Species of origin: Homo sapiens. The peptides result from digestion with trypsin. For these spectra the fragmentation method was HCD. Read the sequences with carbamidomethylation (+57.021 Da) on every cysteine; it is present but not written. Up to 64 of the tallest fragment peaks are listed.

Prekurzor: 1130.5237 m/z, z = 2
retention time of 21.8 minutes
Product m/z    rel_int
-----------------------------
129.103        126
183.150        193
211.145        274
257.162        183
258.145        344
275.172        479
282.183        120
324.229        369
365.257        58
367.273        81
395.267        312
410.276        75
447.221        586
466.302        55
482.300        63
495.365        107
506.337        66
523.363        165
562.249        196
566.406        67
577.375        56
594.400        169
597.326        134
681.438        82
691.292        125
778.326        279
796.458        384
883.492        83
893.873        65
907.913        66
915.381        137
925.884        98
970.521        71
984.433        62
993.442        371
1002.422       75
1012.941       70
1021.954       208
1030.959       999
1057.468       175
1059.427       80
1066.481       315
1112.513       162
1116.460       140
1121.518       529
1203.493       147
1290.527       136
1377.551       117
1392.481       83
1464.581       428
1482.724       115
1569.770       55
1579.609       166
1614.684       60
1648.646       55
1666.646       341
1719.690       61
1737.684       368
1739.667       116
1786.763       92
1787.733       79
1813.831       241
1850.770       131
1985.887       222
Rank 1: KAPLLASDSSSSGGSHSEDGDQK (99%)
Modifications: none; Elemental formula: C90H146N28O40; Calculated mass: 2259.0251 Da; Precursor mass error: +3.4 ppm; From protein: Serine/threonine-protein phosphatase 6 regulatory subunit 2 (PPP6R2, O75170); Residues: 814-836
Peak annotations: 129.10 y1-18 | 183.15 internal PL-28 | 211.15 internal PL | 257.16 y2-18 | 258.15 y2-17 | 275.17 y2 | 282.18 internal APL | 324.23 internal PLL | 395.27 internal APLL | 410.28 b4 | 447.22 y4 | 482.30 internal PLLAS | 495.37 a5 | 506.34 b5-17 | 523.36 b5 | 562.25 y5 | 566.41 a6 | 577.38 b6-17 | 594.40 b6 | 597.33 internal PLLASD | 681.44 b7 | 691.29 y6 | 778.33 y7 | 796.46 b8 | 883.49 b9 | 915.38 y8 | 925.88 y19^2+ | 970.52 b10 | 984.43 b21-18^2+ | 993.44 b21^2+ | 1002.42 y9 | 1021.95 y21-18^2+ | 1030.96 y21^2+ | 1057.47 b22^2+ | 1059.43 y10 | 1066.48 y22^2+ | 1116.46 y11 | 1121.52 precursor-18^2+ | 1203.49 y12 | 1290.53 y13 | 1377.55 y14 | 1464.58 y15 | 1482.72 b16 | 1569.77 b17 | 1579.61 y16 | 1648.65 y17-18 | 1666.65 y17 | 1719.69 y18-18 | 1737.68 y18 | 1813.83 b19 | 1850.77 y19 | 1985.89 b21